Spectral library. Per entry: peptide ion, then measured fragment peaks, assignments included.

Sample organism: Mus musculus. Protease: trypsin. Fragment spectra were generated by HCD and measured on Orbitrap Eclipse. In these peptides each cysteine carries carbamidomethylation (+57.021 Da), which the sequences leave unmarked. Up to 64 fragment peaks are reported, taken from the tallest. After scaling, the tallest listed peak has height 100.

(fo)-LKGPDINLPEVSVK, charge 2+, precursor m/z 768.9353
120.081 28
129.102 97 y1-H2O+
130.086 21 y1-NH3+
136.075 25
141.102 28
143.117 21
147.113 41 y1+
159.076 55
159.091 16
171.113 19
175.119 35
181.657 93
193.097 14
227.103 16
246.181 22 y2+
252.171 46 b2-H2O+
270.109 14 int GPD
274.187 19
298.176 14
309.193 28 b3-H2O+
326.172 19 int PDI
327.203 36 b3+
333.214 44 y3+
355.198 15
357.177 36
387.273 20
395.192 23
432.282 22 y4+
440.216 16 int PDIN
493.277 12
539.281 16 b5+
553.297 15 b10++
571.395 25
582.323 15
632.673 17
634.358 12
648.176 12
648.289 21
652.367 14 b6+
658.381 100 y6+
665.854 15
685.436 25
698.397 21 y13++
705.801 15
731.368 14
759.925 26 prec-H2O++
771.463 30 y7+
813.495 44
844.449 25
861.482 17 b8-H2O+
879.493 20 b8+
885.503 40 y8+
960.565 27
998.580 24 y9+
1017.581 98
1018.560 14
1052.578 13
1087.582 14 b10-H2O+
1094.543 19
1105.575 16
1180.641 43
1210.664 34 y11+
1237.666 21
1267.693 45 y12+
Conf.: fairly high